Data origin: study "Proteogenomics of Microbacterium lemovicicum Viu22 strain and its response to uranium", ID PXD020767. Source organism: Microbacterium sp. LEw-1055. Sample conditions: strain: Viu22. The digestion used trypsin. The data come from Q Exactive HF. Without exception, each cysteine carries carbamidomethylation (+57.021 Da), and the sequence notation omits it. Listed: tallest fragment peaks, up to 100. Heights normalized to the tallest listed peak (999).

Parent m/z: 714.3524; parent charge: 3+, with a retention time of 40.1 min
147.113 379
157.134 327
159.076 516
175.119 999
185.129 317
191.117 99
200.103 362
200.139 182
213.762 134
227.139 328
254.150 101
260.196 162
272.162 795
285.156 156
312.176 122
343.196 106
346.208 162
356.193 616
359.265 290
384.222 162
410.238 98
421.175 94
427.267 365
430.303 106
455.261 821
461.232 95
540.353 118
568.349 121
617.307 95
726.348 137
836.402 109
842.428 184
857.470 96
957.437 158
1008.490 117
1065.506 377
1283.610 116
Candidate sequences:
#1 SAIAQAELEDRDQPAAYHR, probability 0.90
PTMs: none
Formula: C90H141N29O32
Calculated monoisotopic mass: 2140.0297 Da
Explained intensity: 34%
Cleavages seen: 8 of 18
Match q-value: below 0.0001
Protein: Valine--tRNA ligase (valS, A0A147F226)
Measured neutral mass: 2140.035 Da
Order not fixed by the main ion series: S1-A2, Q5-R11, Q13-P14, A15-Y17
Ion assignments:
159.08,b2
175.12,y1
254.15,b3-H2O
272.16,b3
312.18,y2
343.20,b4
384.22,AIAQ internal
617.31,y5
842.43,y7
957.44,y8